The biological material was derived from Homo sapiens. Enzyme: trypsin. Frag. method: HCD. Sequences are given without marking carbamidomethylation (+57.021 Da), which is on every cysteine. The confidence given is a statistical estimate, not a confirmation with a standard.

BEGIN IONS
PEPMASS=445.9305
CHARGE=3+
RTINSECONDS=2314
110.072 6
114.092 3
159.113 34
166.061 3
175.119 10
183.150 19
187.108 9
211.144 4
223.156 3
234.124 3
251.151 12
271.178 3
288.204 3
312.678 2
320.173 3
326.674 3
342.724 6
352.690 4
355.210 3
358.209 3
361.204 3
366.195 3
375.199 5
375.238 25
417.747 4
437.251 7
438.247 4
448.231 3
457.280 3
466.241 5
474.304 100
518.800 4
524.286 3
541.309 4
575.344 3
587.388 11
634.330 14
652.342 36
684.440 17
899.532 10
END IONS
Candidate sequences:
1. SVLHSQPIVSIR | confident, 99%
Modified residues: none; Formula: C59H102N18O17; Error: +2.0 ppm; Bonds covered: 10 of 11; Source protein: Amyloid beta precursor protein binding family B member 2 (APBB2, Q92870); Protein positions: 488-499; Protein's organism: Homo sapiens
Peaks accounted for: 175.12 y1 | 288.20 y2 | 375.24 y3 | 474.30 y4 | 587.39 y5 | 684.44 y6 | 342.72 y6^2+ | 899.53 y8 | 518.80 y9^2+ | 575.34 y10^2+ | 187.11 b2 | 437.25 b4 | 524.29 b5 | 652.34 b6 | 326.67 b6^2+ | 375.20 b7^2+ | 271.18 y2-NH3 | 358.21 y3-NH3 | 457.28 y4-NH3 | 634.33 b6-H2O | 366.20 b7-H2O^2+ | 159.11 a2 | 183.15 int(PI-CO) | 211.14 int(PI) | 223.16 int(LH-CO) | 251.15 int(LH) | 466.24 int(LHSQ) | 110.07 imm. H